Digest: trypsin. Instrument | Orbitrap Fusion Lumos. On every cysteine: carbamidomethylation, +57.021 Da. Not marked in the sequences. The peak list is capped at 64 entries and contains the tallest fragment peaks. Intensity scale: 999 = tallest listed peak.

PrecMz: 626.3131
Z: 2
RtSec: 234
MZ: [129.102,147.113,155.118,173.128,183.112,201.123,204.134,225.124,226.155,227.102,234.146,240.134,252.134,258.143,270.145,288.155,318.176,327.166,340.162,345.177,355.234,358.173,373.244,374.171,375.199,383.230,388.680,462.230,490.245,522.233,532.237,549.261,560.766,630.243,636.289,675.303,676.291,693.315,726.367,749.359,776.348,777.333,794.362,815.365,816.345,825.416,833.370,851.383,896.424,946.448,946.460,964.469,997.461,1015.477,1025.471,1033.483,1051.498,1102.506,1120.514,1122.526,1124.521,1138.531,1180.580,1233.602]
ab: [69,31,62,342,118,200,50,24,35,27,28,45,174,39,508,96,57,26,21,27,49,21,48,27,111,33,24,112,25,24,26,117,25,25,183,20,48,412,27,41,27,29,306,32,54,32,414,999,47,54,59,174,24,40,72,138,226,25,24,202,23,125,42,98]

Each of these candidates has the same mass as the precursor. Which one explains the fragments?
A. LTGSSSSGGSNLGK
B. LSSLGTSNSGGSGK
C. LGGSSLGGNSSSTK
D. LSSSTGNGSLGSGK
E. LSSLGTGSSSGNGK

The answer is LSSLGTGSSSGNGK, option E. Matched b and y ions by option: 3 for A, 10 for B, 2 for C, 7 for D and 15 for E.

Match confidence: 0.99
Labelled peaks: 129.102 (y1-H2O), 147.113 (y1), 173.128 (a2), 183.112 (b2-H2O), 201.123 (b2), 204.134 (y2), 240.134 (int SLG-H2O), 258.143 (int SLG), 270.145 (b3-H2O), 288.155 (b3), 318.176 (y3), 345.177 (int SSLG), 358.173 (y4-NH3), 375.199 (y4), 383.230 (b4-H2O), 388.680 (y9-H2O++), 462.230 (y5), 532.237 (y6-NH3), 549.261 (y6), 560.766 (y13-H2O++), 636.289 (y7), 675.303 (y8-H2O), 676.291 (y8-NH3), 693.315 (y8), 776.348 (y9-H2O), 777.333 (y9-NH3), 794.362 (y9), 833.370 (y10-H2O), 851.383 (y10), 946.460 (y11-H2O), 964.469 (y11), 1033.483 (y12-H2O), 1051.498 (y12), 1120.514 (y13-H2O), 1138.531 (y13)